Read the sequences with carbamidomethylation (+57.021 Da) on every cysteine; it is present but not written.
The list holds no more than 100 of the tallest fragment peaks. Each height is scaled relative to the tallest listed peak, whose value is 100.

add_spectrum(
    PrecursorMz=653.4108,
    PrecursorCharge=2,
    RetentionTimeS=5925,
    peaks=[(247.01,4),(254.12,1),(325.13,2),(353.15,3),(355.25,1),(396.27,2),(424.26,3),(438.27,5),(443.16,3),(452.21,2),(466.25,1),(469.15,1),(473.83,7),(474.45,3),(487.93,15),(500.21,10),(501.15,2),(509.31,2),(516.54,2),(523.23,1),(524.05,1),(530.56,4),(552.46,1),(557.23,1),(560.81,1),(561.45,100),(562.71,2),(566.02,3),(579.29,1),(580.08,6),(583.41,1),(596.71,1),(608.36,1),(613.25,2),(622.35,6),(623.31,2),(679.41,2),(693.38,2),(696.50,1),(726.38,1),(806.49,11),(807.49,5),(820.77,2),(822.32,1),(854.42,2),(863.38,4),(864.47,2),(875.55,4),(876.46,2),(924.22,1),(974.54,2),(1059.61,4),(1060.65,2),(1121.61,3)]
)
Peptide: IAPGLKLLGPVVE [confident, 99%]
PTMs: none | Chemical formula: C62H108N14O16 | Precursor error: +0.2 ppm | Bonds covered: 6 of 12 | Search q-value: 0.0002 | From protein: Probable secretory pathway GDP dissociation inhibitor 1 (gdi1, Q10305) | Protein's organism: Schizosaccharomyces pombe | Precursor neutral mass: 1304.807 Da
Marked peaks: y2 247.01, y4 443.16, y5 500.21, y6 613.25, y8 854.42, y11 1121.61, y11²⁺ 561.45, b7 693.38, b8 806.49, b9 863.38, b11 1059.61, a5 424.26, y5 M+1 501.15, b8 M+1 807.49, b9 M+1 864.47, b11 M+1 1060.65

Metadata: Organism of origin: Schizosaccharomyces pombe OY26. Experimental condition: strain: oy26; material: whole cell lysate; extract: in-gel digest with GluC. Proteins were digested with Glu-C. Precursors were fragmented using CID; instrument: LTQ Orbitrap Elite. Fragment m/z values are accurate only to about 0.5.